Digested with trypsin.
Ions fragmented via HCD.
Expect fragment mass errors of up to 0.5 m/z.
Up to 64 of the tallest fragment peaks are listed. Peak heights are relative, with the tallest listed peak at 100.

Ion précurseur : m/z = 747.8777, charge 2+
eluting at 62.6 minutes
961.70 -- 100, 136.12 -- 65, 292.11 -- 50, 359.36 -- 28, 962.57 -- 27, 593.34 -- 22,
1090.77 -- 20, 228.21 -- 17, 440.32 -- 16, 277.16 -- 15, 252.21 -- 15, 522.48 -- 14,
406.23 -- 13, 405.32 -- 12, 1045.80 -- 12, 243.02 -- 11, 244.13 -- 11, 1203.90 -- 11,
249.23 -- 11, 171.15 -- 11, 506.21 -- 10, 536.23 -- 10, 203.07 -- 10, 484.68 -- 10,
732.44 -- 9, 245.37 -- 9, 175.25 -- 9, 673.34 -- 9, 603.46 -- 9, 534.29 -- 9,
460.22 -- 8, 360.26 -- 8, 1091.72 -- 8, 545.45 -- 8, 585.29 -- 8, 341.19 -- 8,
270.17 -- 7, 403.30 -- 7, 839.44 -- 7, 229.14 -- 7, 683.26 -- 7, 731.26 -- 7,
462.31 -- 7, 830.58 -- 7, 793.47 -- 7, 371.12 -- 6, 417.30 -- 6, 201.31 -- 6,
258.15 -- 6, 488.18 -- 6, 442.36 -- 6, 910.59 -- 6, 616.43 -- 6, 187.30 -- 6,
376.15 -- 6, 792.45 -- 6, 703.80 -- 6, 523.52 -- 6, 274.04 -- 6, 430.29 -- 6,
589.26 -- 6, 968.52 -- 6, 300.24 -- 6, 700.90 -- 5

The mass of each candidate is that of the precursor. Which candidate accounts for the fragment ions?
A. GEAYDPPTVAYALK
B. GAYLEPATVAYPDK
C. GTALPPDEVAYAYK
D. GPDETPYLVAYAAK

B.

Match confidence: confident
Identified fragments:
359.36 → y3
522.48 → y4
593.34 → y5
793.47 → y7
961.70 → y9
1090.77 → y10
1203.90 → y11
292.11 → b3
405.32 → b4
534.29 → b5
341.19 → y3-18
603.46 → a6
136.12 → immonium Y
360.26 → y3 isotope
523.52 → y4 isotope
962.57 → y9 isotope
1091.72 → y10 isotope